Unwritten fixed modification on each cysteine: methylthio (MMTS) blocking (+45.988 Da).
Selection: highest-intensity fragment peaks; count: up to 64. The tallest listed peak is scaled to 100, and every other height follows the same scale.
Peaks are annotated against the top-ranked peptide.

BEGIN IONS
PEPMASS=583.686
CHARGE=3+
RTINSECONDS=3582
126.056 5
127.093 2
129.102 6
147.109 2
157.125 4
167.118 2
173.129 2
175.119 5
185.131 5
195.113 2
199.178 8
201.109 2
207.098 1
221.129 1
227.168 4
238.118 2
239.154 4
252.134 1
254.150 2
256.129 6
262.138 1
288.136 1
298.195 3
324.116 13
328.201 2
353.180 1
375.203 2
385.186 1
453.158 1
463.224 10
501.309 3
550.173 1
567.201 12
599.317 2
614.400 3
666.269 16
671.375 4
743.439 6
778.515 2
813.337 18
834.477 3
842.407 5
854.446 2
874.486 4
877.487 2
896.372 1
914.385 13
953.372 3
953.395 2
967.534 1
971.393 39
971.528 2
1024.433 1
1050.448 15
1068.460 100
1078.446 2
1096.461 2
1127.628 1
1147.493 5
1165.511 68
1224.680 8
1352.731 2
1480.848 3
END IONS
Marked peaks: 175.119 is y1 | 501.309 is y4 | 614.400 is y5 | 743.439 is y6 | 874.486 is y7 | 971.528 is y8 | 1127.628 is y10 | 1224.680 is y11 | 185.131 is b2 | 778.515 is b8 | 167.118 is b2-H2O
Rank 1: IAIVKPGVPMEIVLNR, probability 0.90
Elemental formula: C80H141N21O20S
Calculated monoisotopic mass: 1748.0382 Da
Matched intensity: 9%
Bonds covered: 9 of 15
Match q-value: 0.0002
Order not shown by the fragments: I1-A2, I3-K5, G7-V8, V13-N15

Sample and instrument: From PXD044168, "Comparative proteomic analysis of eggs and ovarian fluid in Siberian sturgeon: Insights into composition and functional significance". Biological source: Acipenser baerii. Comparative proteomic study of eggs and ovarian fluid collected from the same five hormonally stimulated Siberian sturgeon females in the spawning season. The aim was to characterise the protein composition of both materials and identify differentially abundant proteins and their functions. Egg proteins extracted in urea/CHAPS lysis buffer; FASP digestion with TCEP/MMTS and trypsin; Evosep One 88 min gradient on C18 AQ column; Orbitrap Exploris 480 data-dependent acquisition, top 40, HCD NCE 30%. The digesting enzyme was trypsin. The experiment used Orbitrap Exploris 480 as its mass spectrometer.